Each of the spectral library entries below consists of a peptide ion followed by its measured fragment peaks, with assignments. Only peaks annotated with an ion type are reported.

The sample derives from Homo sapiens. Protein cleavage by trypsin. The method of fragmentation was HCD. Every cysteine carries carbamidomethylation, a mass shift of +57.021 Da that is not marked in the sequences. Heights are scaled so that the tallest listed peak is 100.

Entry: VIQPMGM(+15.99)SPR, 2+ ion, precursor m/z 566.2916
185.166 : 41% [a(2)]
201.108 : 2% [int. PM-CO]
213.161 : 22% [b(2)]
229.103 : 1% [int. PM]
242.151 : 7% [int. IQ]
272.174 : 6% [y(2)]
341.223 : 10% [b(3)]
342.182 : 1% [y(3)-NH3]
347.656 : 4% [y(6)++]
359.206 : 11% [y(3)]
396.183 : 16% [y(7)++]
451.208 : 38% [y(8)-H2O++]
499.267 : 1% [y(5)-CH4SO]
563.264 : 16% [y(5)]
630.307 : 6% [y(6)-CH4SO]
694.306 : 12% [y(6)]
727.362 : 72% [y(7)-CH4SO]
791.360 : 100% [y(7)]
902.395 : 6% [y(8)-NH3]
919.419 : 14% [y(8)]
Reliability: good

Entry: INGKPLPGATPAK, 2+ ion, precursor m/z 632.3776
129.103 : 14% [y(1)-H2O]
147.113 : 3% [y(1)]
228.135 : 9% [b(2)]
268.166 : 4% [int. LPG]
285.157 : 8% [b(3)]
300.166 : 5% [int. NGK]
315.204 : 18% [y(3)]
395.242 : 18% [b(4)-H2O]
396.224 : 14% [b(4)-NH3]
413.255 : 6% [b(4)]
436.258 : 12% [int. PLPGA]
490.303 : 3% [y(10)++]
518.815 : 9% [y(11)++]
537.304 : 4% [int. PLPGAT]
575.833 : 10% [y(12)++]
623.870 : 25% [p-NH3++]
641.364 : 21% [y(7)]
851.502 : 100% [y(9)]
949.551 : 11% [b(10)]
1036.618 : 6% [y(11)]
Reliability: firm

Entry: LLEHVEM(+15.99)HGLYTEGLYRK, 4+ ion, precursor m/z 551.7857
102.056 : 49% [Imm-E]
110.072 : 58% [Imm-H]
129.102 : 76% [y(1)-H2O]
130.086 : 55% [y(1)-NH3]
136.076 : 100% [Imm-Y]
147.113 : 80% [y(1)]
199.181 : 58% [a(2)]
227.175 : 23% [b(2)]
310.177 : 17% [y(5)-NH3++]
318.695 : 20% [y(5)++]
466.280 : 32% [y(3)]
531.755 : 20% [b(9)++]
535.786 : 17% [p-CH4SO++++]
588.296 : 17% [b(10)++]
600.325 : 15% [y(10)++]
636.388 : 41% [y(5)]
669.827 : 19% [b(11)++]
711.344 : 14% [b(12)-H2O++]
711.849 : 16% [b(12)-H2O++ isotope]
712.353 : 19% [b(12)-H2O++ 2nd isotope]
765.427 : 16% [y(6)]
866.467 : 18% [y(7)]
Reliability: firm

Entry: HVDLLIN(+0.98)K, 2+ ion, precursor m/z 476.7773
110.072 : 98% [Imm-H]
129.103 : 52% [y(1)-H2O]
130.087 : 30% [y(1)-NH3]
147.113 : 59% [y(1)]
199.181 : 12% [int. LL-CO]
201.124 : 5% [int. DL-CO]
209.141 : 86% [a(2)]
227.176 : 4% [int. LL]
229.120 : 18% [int. DL]
237.135 : 76% [b(2)]
244.130 : 16% [y(2)-H2O]
245.114 : 8% [y(2)-NH3]
262.141 : 74% [y(2)]
328.188 : 11% [int. VDL]
334.151 : 12% [b(3)-H2O]
342.202 : 25% [int. DLL]
352.162 : 24% [b(3)]
357.217 : 3% [y(3)-H2O]
375.225 : 26% [y(3)]
437.251 : 10% [a(4)]
441.273 : 11% [int. VDLL]
455.288 : 8% [int. DLLI]
465.247 : 61% [b(4)]
467.776 : 4% [p-H2O++]
488.310 : 10% [y(4)]
550.336 : 21% [a(5)]
578.332 : 100% [b(5)]
601.393 : 13% [y(5)]
691.417 : 30% [b(6)]
716.422 : 68% [y(6)]
806.443 : 26% [b(7)]
815.490 : 47% [y(7)]
Reliability: firm